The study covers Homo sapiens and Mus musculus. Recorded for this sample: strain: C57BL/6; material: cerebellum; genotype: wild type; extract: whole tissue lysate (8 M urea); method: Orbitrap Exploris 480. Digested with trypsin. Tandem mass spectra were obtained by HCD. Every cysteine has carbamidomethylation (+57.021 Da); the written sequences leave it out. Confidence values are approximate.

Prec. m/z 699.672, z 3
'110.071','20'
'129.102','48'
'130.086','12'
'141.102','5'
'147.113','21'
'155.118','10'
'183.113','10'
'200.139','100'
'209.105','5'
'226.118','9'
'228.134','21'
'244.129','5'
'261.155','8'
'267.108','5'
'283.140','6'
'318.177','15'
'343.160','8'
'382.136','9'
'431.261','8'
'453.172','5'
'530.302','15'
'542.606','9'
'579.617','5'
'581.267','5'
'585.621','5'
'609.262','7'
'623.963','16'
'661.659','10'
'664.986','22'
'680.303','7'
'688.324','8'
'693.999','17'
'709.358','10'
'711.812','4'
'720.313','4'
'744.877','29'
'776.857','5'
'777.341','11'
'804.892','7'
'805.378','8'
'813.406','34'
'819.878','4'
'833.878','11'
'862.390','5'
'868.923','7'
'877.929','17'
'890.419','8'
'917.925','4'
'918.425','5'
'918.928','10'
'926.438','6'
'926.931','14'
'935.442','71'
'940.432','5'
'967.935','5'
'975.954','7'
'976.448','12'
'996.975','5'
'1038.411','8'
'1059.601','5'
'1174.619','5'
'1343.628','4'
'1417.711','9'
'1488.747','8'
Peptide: NIDEHANEDVERMLLGNK - near certain
Modified residues: none
Share of listed intensity explained: 83%
Bond coverage: 14 of 17
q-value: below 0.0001
Precursor neutral mass: 2095.994 Da
Peaks accounted for:
'110.071','20' = H immonium
'129.102','48' = y1-H2O
'130.086','12' = y1-NH3
'141.102','5' = none
'147.113','21' = y1
'155.118','10' = none
'183.113','10' = none
'200.139','100' = a2
'209.105','5' = int(HA)
'226.118','9' = none
'228.134','21' = b2
'244.129','5' = y2-NH3
'261.155','8' = y2
'267.108','5' = int(EH)
'283.140','6' = none
'318.177','15' = y3
'343.160','8' = b3
'382.136','9' = int(DEH)
'431.261','8' = y4
'453.172','5' = int(DEHA)
'530.302','15' = y9^2
'542.606','9' = none
'579.617','5' = none
'581.267','5' = a5
'585.621','5' = y15^3
'609.262','7' = b5
'623.963','16' = y16^3
'661.659','10' = y17^3
'664.986','22' = none
'680.303','7' = b6
'688.324','8' = none
'693.999','17' = prec-NH3^3
'709.358','10' = y12^2
'711.812','4' = b12^2
'720.313','4' = none
'744.877','29' = y13^2
'776.857','5' = none
'777.341','11' = b13^2
'804.892','7' = y14-NH3^2
'805.378','8' = none
'813.406','34' = y14^2
'819.878','4' = none
'833.878','11' = b14^2
'862.390','5' = none
'868.923','7' = y15-H2O^2
'877.929','17' = y15^2
'890.419','8' = b15^2
'917.925','4' = none
'918.425','5' = none
'918.928','10' = b16^2
'926.438','6' = y16-H2O^2
'926.931','14' = y16-NH3^2
'935.442','71' = y16^2
'940.432','5' = none
'967.935','5' = none
'975.954','7' = b17^2
'976.448','12' = b17^2 M+1
'996.975','5' = none
'1038.411','8' = b9
'1059.601','5' = y9
'1174.619','5' = y10
'1343.628','4' = none
'1417.711','9' = y12
'1488.747','8' = y13